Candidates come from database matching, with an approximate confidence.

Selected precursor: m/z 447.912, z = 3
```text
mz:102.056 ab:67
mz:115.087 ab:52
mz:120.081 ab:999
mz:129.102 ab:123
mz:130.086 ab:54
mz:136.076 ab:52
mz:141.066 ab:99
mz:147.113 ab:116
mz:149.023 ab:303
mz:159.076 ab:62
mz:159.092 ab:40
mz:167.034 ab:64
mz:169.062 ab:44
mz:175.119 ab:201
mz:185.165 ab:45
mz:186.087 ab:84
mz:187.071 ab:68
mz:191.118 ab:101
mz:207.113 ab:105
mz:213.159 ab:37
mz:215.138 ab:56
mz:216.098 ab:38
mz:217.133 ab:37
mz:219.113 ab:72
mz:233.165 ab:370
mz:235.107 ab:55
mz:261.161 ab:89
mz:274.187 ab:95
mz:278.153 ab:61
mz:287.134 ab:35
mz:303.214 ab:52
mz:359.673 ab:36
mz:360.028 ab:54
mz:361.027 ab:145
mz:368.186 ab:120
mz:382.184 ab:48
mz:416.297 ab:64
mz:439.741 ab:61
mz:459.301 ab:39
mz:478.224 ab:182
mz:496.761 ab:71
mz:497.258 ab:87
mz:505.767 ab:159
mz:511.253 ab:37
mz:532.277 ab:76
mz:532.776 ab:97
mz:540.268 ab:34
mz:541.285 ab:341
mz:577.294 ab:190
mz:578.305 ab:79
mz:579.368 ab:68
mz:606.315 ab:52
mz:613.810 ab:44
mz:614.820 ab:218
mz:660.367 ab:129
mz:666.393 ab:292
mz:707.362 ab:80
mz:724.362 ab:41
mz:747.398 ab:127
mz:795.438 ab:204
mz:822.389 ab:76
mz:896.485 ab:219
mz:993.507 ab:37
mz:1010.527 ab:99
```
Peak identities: 120.081 is imm F, 233.165 is a2+, 541.285 is y9++, 666.393 is y5+, 896.485 is y7+, 614.820 is y10++, 795.438 is y6+, 175.119 is y1+, 505.767 is y8++, 191.118 is internal FA-CO, 1010.527 is y8+, 532.776 is y9-NH3++, 261.161 is b2+, 497.258 is y8-NH3++, 186.087 is internal AN, 532.277 is y9-H2O++, 219.113 is internal FA, 496.761 is y8-H2O++, 102.056 is imm E, 416.297 is y3+, 439.741 is y7-H2O++, 136.076 is imm Y, 303.214 is y2+, 216.098 is internal NT, 993.507 is y8-NH3+, 287.134 is internal ANT
Peptide: IFANTESYLKR
Confidence: confident
Modified residues: none
Elemental formula: C61H96N16O18
Monoisotopic mass: 1340.7089 Da
Matched intensity: 57%
Bond coverage: 9 of 10
Protein: Nuclear cap-binding protein subunit 1 (NCBP1, Q09161)
Protein's organism: Homo sapiens
Order not fixed by the main ion series: S7-Y8

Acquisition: Taxon: Homo sapiens. Sample conditions: strain: HEK293T; material: cells. Peptides were generated by digestion with trypsin. Fragment ions were generated by HCD.